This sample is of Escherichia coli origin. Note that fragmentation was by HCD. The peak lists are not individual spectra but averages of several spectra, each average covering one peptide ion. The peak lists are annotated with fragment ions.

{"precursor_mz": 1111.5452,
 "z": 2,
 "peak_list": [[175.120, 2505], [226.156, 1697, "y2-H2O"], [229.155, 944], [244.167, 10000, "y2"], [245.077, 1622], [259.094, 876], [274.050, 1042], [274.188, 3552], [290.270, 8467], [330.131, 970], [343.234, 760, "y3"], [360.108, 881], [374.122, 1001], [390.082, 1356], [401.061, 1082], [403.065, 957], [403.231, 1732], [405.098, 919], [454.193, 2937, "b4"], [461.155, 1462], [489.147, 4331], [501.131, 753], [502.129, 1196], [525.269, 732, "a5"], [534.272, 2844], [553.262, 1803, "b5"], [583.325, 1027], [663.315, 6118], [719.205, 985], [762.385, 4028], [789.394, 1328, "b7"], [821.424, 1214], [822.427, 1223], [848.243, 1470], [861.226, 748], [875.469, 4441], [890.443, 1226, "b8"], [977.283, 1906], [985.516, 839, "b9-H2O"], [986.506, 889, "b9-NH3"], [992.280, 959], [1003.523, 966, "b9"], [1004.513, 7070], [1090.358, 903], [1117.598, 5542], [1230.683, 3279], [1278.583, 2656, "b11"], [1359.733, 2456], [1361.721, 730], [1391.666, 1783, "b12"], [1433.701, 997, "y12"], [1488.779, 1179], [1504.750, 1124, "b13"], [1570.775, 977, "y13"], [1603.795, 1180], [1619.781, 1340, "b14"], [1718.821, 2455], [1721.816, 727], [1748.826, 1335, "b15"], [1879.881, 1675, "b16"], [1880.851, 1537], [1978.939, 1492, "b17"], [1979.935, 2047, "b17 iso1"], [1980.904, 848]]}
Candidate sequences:
- Q[Gln->pyro-Glu]NLDVVHTIC[Carbamidomethyl]DLLDEMVPK - 99%
Calculated mass: 2221.0759 Da
Bond coverage: 13 of 18